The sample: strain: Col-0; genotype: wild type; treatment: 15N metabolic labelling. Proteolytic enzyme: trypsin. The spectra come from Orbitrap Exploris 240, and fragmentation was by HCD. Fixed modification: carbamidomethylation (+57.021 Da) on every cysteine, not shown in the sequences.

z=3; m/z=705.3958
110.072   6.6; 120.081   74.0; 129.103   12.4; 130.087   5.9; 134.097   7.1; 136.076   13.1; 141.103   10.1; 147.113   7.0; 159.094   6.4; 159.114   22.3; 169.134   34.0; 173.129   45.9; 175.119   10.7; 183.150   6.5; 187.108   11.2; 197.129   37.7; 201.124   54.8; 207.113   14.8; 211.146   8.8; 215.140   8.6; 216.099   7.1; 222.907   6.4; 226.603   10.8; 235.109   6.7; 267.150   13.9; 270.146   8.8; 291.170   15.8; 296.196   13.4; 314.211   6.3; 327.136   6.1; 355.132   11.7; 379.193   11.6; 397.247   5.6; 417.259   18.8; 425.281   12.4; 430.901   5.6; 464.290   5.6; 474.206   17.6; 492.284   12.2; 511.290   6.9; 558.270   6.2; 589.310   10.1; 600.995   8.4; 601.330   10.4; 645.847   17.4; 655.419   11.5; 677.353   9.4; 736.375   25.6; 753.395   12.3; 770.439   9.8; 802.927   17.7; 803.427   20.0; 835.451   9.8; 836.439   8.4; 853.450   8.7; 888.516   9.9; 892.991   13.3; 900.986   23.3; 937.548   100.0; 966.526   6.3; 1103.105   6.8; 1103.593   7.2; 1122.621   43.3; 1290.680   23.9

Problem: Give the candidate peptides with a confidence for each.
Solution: SLIPVVTNPSTGLVFGN(+0.98)NRK
Confidence: probable, 95%

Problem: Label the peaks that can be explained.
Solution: 120.081 [Imm-F]; 129.103 [y1-H2O+]; 130.087 [y1-NH3+]; 147.113 [y1+]; 173.129 [a2+]; 201.124 [b2+]; 296.196 [b3-H2O+]; 314.211 [b3+]; 397.247 [internal PVVT]; 417.259 [y3+]; 511.290 [internal PVVTN]; 589.310 [y5+]; 600.995 [y17+++]; 601.330 [y17+++ isotope]; 645.847 [y12++]; 736.375 [y6+]; 753.395 [y14++]; 802.927 [y15++]; 803.427 [y15++ isotope]; 835.451 [y7+]; 900.986 [y17++]; 1290.680 [y12+]